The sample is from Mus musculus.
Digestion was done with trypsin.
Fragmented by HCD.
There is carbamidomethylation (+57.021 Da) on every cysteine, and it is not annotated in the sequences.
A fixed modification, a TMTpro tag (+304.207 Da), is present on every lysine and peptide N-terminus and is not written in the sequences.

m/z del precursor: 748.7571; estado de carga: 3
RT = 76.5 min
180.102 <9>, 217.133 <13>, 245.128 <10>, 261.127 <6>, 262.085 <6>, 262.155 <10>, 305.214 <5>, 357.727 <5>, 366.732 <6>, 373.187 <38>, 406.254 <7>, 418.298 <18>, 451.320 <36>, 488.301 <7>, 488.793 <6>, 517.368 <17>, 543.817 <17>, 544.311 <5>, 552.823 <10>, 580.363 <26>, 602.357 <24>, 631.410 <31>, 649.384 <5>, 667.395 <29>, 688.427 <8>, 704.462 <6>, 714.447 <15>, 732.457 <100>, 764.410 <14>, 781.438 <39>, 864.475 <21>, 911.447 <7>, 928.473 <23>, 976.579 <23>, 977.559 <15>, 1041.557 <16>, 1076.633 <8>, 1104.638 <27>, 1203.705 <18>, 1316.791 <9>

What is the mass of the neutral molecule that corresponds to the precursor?
2243.249 Da, found by subtracting 1.00728 from the m/z and multiplying the difference by 3.

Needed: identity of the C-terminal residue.
Lysine (K).

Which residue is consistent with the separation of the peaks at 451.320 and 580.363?
Taking the difference yields 129.043, in agreement with glutamate (E), residue mass 129.043.

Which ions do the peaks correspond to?
451.320	y1 +K
580.363	y2 +E
667.395	y3 +S
781.438	y4 +N
928.473	y5 +M[+15.9949]
1041.557	y6 +L
418.298	b1 +I
517.368	b2 +V
631.410	b3 +N
732.457	b4 +T
976.579	b6 +PF
1104.638	b7 +Q
1203.705	b8 +V
1316.791	b9 +L
649.384	y3-H2O
764.410	y4-NH3
864.475	y5-CH4SO
911.447	y5-NH3
977.559	y6-CH4SO
1076.633	y7-CH4SO
714.447	b4-H2O
704.462	a4
217.133	int. PF-CO
245.128	int. PF
261.127	int. LM[+15.9949]
262.085	int. M[+15.9949]N
373.187	int. PFQ
305.214	tag ion

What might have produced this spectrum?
{"IVNTPFQVLM[+15.9949]NSEK": "99%"}

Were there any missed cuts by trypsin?
No missed sites.